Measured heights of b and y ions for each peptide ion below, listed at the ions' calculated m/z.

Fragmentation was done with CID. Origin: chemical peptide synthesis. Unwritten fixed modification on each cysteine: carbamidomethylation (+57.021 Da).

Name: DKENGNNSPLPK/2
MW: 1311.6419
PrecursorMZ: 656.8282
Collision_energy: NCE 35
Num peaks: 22
244.17 45 y2
329.64 1 b6^2+
357.25 3 y3
373.17 14 b3
430.18 2 b8^2+
454.30 17 y4
470.75 1 y9^2+
478.71 1 b9^2+
487.21 9 b4
535.25 2 b10^2+
541.33 15 y5
544.24 5 b5
583.78 7 b11^2+
599.31 48 y11^2+
769.42 8 y7
772.32 7 b7
826.44 26 y8
859.35 8 b8
940.48 44 y9
956.41 2 b9
1069.49 100 b10
1166.54 1 b11

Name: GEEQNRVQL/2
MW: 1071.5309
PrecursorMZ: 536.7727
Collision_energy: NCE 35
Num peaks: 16
187.07 3 b2
258.17 1 y4^2+
260.16 11 y2
316.11 2 b3
359.23 5 y3
407.20 3 b7^2+
444.17 10 b4
471.23 100 b8^2+
508.26 1 y8^2+
515.33 5 y4
629.37 5 y5
714.32 10 b6
757.43 4 y6
813.38 36 b7
886.47 3 y7
941.44 3 b8

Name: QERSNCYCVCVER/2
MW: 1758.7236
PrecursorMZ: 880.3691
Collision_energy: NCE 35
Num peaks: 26
304.16 5 y2
403.23 9 y3
414.21 5 b3
469.69 3 b7^2+
501.24 3 b4
563.26 23 y4
573.23 1 y8^2+
599.24 3 b9^2+
615.28 5 b5
662.33 15 y5
679.26 1 b10^2+
751.82 100 y11^2+
775.32 6 b6
793.31 5 b12^2+
816.34 32 y12^2+
822.36 26 y6
938.38 8 b7
985.42 23 y7
1098.41 8 b8
1145.45 14 y8
1197.48 19 b9
1259.50 12 y9
1346.53 27 y10
1357.51 5 b10
1456.58 6 b11
1585.62 40 b12

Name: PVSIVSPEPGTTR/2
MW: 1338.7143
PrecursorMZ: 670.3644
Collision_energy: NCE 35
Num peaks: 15
197.13 3 b2
284.16 10 b3
379.20 20 y7^2+
397.24 16 b4
496.31 25 b5
531.29 24 y5
572.30 2 y11^2+
583.34 21 b6
660.33 2 y6
757.38 76 y7
809.44 9 b8
844.42 100 y8
943.48 47 y9
1056.57 6 y10
1143.60 26 y11

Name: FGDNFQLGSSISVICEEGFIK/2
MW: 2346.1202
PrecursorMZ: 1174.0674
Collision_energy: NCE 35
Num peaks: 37
434.17 9 b4
464.29 19 y4
581.24 14 b5
591.30 4 y10^2+
593.33 9 y5
691.36 4 y12^2+
709.29 19 b6
722.37 12 y6
734.87 5 y13^2+
763.38 4 y14^2+
819.92 7 y15^2+
822.38 25 b7
879.40 7 b8
882.40 100 y7
883.95 61 y16^2+
966.43 14 b9
995.49 100 y8
1014.51 11 y18^2+
1053.46 11 b10
1072.02 4 y19^2+
1094.56 39 y9
1100.53 11 y20^2+
1166.55 4 b11
1181.59 58 y10
1253.58 7 b12
1294.67 26 y11
1352.65 16 b13
1381.70 42 y12
1465.73 16 b14
1468.74 25 y13
1525.76 91 y14
1625.76 7 b15
1638.84 37 y15
1754.81 4 b16
1766.90 14 y16
1883.85 4 b17
1913.97 2 y17

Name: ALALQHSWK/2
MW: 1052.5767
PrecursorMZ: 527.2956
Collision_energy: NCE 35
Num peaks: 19
185.13 20 b2
256.17 25 b3
333.19 12 y2
343.17 5 y5^2+
361.20 3 b7^2+
369.25 61 b4
399.72 8 y6^2+
420.22 62 y3
435.24 100 y7^2+
454.24 12 b8^2+
491.78 36 y8^2+
497.31 16 b5
557.28 27 y4
634.37 17 b6
685.34 75 y5
721.40 19 b7
798.43 38 y6
869.46 70 y7
907.48 20 b8

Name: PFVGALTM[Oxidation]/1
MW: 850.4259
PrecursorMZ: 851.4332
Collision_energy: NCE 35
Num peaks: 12
245.13 3 b2
267.10 4 y2
344.20 8 b3
380.18 5 y3
401.22 4 b4
451.22 4 y4
472.26 39 b5
508.24 10 y5
585.34 100 b6
607.31 34 y6
686.39 58 b7
754.38 8 y7

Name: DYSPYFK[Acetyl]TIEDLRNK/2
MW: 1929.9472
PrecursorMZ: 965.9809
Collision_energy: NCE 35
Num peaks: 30
366.13 1 b3
417.26 4 y3
494.77 1 y8^2+
530.34 36 y4
579.83 2 y9^2+
626.25 2 b5
645.37 18 y5
653.36 9 y10^2+
734.89 4 y11^2+
773.31 4 b6
774.41 39 y6
783.42 100 y12^2+
826.94 44 y13^2+
887.49 16 y7
892.93 1 b14^2+
908.47 99 y14^2+
943.42 12 b7
988.54 37 y8
1044.47 5 b8
1157.55 4 b9
1158.65 30 y9
1286.59 5 b10
1305.72 21 y10
1401.62 7 b11
1468.78 4 y11
1514.70 1 b12
1565.83 11 y12
1652.86 2 y13
1670.81 4 b13
1784.85 2 b14

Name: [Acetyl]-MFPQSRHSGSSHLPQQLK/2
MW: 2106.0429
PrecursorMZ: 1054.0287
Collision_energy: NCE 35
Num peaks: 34
388.26 4 y3
516.31 1 y4
579.26 2 b10^2+
613.37 78 y5
691.31 7 b12^2+
726.45 13 y6
747.85 10 b13^2+
781.41 4 y14^2+
789.37 12 b6
796.38 2 b14^2+
845.44 1 y15^2+
860.40 10 b15^2+
863.51 6 y7
893.97 27 y16^2+
924.43 47 b16^2+
926.43 15 b7
950.54 6 y8
967.50 20 y17^2+
980.98 50 b17^2+
1013.46 10 b8
1037.57 10 y9
1070.48 3 b9
1094.60 5 y10
1157.52 6 b10
1181.63 8 y11
1244.55 3 b11
1318.69 7 y12
1381.61 25 b12
1474.79 1 y13
1494.69 100 b13
1561.82 1 y14
1591.74 1 b14
1719.80 3 b15
1786.93 1 y16

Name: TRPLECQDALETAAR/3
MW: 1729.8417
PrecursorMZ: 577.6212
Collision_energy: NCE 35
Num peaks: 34
175.12 2 y1
246.16 6 y2
258.16 11 b2
299.17 1 b5^2+
317.19 11 y3
330.69 5 y6^2+
366.21 2 y7^2+
379.19 6 b6^2+
418.24 37 y4
423.72 2 y8^2+
443.22 18 b7^2+
468.29 4 b4
487.75 4 y9^2+
500.73 30 b8^2+
536.25 100 b9^2+
547.28 69 y5
567.76 10 y10^2+
592.79 57 b10^2+
597.34 11 b5
632.29 2 y11^2+
657.31 31 b11^2+
660.37 40 y6
707.84 22 b12^2+
731.40 16 y7
737.35 32 y13^2+
743.35 18 b13^2+
757.37 4 b6
778.87 8 b14^2+
846.43 13 y8
885.42 3 b7
974.49 3 y9
1000.45 3 b8
1071.49 7 b9
1184.57 2 b10